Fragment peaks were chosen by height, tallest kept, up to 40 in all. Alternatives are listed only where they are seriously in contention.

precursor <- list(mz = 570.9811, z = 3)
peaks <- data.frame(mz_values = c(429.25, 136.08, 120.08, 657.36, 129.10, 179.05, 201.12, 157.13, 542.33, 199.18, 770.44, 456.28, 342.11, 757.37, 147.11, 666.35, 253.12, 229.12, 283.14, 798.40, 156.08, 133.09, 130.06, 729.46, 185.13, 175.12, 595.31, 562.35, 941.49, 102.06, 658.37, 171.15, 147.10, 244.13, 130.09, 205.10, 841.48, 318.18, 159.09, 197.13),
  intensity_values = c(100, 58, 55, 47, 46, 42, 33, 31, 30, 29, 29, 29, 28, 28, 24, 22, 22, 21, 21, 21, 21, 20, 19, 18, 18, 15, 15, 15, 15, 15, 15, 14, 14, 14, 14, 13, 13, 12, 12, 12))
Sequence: VKDGLEDLALDIPNAK
How sure: fairly confident, 90%
Other possibilities: n/a
Mods: none
Molecular formula: C75H127N19O26
Calculated monoisotopic mass: 1709.9200 Da
Precursor error: +0.9 ppm
Share of listed intensity explained: 41%
Bonds covered: 7 of 15
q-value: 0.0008
Order not shown by the fragments: V1-D7, P13-A15
Assignments: 102.06 [immonium E], 129.10 [y1-H2O], 130.09 [y1-NH3], 147.11 [y1], 201.12 [y2-NH3], 283.14 [internal PNA], 429.25 [y4], 542.33 [y5], 657.36 [y6], 757.37 [b7], 770.44 [y7], 841.48 [y8], 941.49 [b9]

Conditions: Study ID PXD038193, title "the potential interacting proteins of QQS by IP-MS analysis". The sample originates from Arabidopsis thaliana. Sample conditions: material: anthers; time: flower stage 12-15; genotype: QQS overexpression (35S:QQS-GFP); extract: anti-GFP immunoprecipitation. Protein digestion was performed with trypsin. Precursors were fragmented using HCD; instrument: LTQ.